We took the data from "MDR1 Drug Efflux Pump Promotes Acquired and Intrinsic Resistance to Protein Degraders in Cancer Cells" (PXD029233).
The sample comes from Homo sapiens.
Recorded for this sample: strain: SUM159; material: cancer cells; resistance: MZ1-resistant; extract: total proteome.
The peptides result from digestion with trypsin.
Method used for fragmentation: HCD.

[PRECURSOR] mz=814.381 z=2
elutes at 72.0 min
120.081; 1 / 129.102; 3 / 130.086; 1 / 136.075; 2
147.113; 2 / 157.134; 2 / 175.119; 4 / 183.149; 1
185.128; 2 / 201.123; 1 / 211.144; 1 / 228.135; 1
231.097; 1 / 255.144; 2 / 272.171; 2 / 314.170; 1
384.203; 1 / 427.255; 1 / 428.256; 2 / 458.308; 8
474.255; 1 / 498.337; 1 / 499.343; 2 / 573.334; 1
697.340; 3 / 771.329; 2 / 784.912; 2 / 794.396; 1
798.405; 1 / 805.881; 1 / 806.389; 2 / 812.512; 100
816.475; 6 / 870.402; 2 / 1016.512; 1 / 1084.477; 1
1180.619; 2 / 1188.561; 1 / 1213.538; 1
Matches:
#1 IATEDDLVEM[+15.9949]QGYK (90%)
Modifications: oxidation on M10
Elemental formula: C69H110N16O27S
Calculated monoisotopic mass: 1626.7447 Da
Share of listed intensity explained: 10%
Backbone bonds with an ion: 5 of 13
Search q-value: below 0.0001
Protein: Mitofusin-1 (MFN1, Q8IWA4)
Location: 48-61
Precursor neutral mass: 1626.747 Da
Assigned peaks: y1 at 147.113, y6 at 771.329, y7 at 870.402, y10 at 1213.538, b2 at 185.128, y1-H2O at 129.102, y1-NH3 at 130.086, a2 at 157.134, imm(Y) at 136.075